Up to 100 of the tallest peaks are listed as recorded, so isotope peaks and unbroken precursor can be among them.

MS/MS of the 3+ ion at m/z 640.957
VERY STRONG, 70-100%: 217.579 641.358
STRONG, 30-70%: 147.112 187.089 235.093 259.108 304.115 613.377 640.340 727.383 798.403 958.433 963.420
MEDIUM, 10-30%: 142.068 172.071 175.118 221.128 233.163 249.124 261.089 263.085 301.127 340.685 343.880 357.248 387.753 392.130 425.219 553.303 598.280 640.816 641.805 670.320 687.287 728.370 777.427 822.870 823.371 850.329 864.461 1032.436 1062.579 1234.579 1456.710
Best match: [Acetyl]-SFGSEHYLC[Carbamidomethyl]ASSSYRK
Confidence in the match: 99%
PTMs: acetylation on the N-terminus and carbamidomethylation on C9
Elemental formula: C83H121N23O28S
Theoretical neutral mass: 1919.8472 Da
Explained intensity: 28%
Bond coverage: 7 of 15
From protein: Alpha-internexin (INA, Q08DH7)
Location: 2-17
Precursor neutral mass: 1919.849 Da
Order taken from the database: S1-F2, G3-H6, A10-S12, S13-R15
Fragment annotation: y(1) (147.112), a(2) (249.124), b(2)-H2O (259.108), y(4) (553.303), y(7) (798.403), y(14)++ (822.870), y(14)++ isotope (823.371), b(7) (850.329), y(8) (958.433), b(8) (963.420), y(10) (1234.579)

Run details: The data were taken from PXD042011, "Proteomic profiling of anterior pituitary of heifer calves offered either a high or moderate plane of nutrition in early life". The material is from Bos taurus. Proteins were proteolysed with trypsin. Instrument: Q Exactive HF; fragmentation: HCD.